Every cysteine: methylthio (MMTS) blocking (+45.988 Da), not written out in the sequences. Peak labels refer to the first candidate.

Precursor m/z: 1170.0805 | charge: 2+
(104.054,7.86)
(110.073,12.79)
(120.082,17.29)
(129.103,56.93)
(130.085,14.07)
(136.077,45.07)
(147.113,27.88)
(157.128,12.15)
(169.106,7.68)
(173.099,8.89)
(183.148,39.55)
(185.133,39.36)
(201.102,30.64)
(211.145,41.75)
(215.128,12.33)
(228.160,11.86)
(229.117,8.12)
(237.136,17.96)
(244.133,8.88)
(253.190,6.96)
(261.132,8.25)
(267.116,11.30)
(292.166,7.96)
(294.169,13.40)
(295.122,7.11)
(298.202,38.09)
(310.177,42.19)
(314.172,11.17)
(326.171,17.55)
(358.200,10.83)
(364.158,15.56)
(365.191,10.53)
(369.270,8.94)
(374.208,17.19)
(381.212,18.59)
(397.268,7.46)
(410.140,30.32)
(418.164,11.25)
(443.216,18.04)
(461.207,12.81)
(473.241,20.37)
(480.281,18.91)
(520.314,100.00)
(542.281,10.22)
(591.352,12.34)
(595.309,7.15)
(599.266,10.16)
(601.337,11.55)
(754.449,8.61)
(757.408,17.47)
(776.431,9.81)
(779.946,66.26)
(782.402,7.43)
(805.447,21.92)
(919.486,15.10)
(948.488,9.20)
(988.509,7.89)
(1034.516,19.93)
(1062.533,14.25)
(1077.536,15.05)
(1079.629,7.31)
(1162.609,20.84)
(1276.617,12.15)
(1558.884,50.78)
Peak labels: 147.113 y1 +K, 310.177 y2 +Y, 520.314 y4 +PL, 591.352 y5 +A, 776.431 y7 +NA, 948.488 y9 +GD, 1062.533 y10 +N, 1276.617 y12 +DV, 988.509 y18++, 364.158 b3 +AEY, 461.207 b4 +P, 129.103 y1-H2O, 130.085 y1-NH3, 292.166 y2-H2O, 314.172 int VDV, 374.208 int YPI, 473.241 int PIFD, 601.337 int PIFDK, 120.082 imm(F), 136.077 imm(Y)
Likeliest peptide: AEYPIFDKVDVNGDNAAPLYK
ID confidence: high
Modifications: none | Molecular formula: C107H159N25O34 | Monoisotopic mass: 2338.1481 Da | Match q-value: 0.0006 | Protein match: Glutathione peroxidase (LOC102603592, M1AWZ7) | Protein positions: 96-116 | Neutral mass: 2338.146 Da | Order not fixed by the main ion series: A1-Y3, I5-V9, D10-V11, G13-D14, N15-A16, P18-L19

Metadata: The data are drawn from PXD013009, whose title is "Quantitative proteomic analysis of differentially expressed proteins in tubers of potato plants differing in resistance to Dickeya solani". Organism of origin: Solanum tuberosum. Experimental condition: material: tuber tissue. The proteins were cleaved with trypsin. MS/MS acquired on Q Exactive.